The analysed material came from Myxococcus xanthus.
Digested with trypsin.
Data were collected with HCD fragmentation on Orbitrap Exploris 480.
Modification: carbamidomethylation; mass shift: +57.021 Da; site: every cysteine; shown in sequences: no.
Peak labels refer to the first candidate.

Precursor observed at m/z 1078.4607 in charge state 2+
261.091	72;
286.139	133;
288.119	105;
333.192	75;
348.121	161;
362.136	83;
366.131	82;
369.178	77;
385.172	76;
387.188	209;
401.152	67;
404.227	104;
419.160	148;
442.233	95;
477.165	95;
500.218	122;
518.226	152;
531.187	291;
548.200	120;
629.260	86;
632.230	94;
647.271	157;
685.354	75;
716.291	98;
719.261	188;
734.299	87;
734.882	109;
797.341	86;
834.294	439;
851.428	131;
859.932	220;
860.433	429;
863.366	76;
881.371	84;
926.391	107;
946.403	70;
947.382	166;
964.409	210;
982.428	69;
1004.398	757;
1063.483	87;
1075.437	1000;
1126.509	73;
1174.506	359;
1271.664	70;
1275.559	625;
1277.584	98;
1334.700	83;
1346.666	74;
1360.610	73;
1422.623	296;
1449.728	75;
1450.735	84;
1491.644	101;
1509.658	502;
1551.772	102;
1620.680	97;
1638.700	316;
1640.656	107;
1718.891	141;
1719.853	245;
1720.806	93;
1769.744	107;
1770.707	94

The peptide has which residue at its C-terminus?
Residue: methionine (M).

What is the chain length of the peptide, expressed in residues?
A total of 20 residues.

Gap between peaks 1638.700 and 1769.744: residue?
Between the peaks lies a gap of 131.044, matching methionine (M), for which the residue mass is 131.040.

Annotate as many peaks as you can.
y(4) at 531.187, y(5) at 632.230, y(6) at 719.261, y(7) at 834.294, y(8) at 947.382, y(9) at 1004.398, y(10) at 1075.437, y(11) at 1174.506, y(12) at 1275.559, y(13) at 1422.623, y(14) at 1509.658, y(15) at 1638.700, y(16) at 1769.744, b(3) at 286.139, b(4) at 387.188, b(5) at 518.226, b(6) at 647.271, b(7) at 734.299, b(8) at 881.371, b(9) at 982.428, y(2)-18 at 261.091, y(14)-18 at 1491.644, y(15)-18 at 1620.680, b(4)-18 at 369.178, b(5)-18 at 500.218, b(6)-18 at 629.260, b(7)-18 at 716.291, b(8)-18 at 863.366, b(9)-18 at 964.409, b(10)-18 at 1063.483, internal ADT at 288.119, internal DTM at 348.121, internal TME at 362.136, internal ADTM at 419.160, internal DTME at 477.165

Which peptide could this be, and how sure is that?
VADTMESFTVAGIDSTHDEM
Confidence: almost certain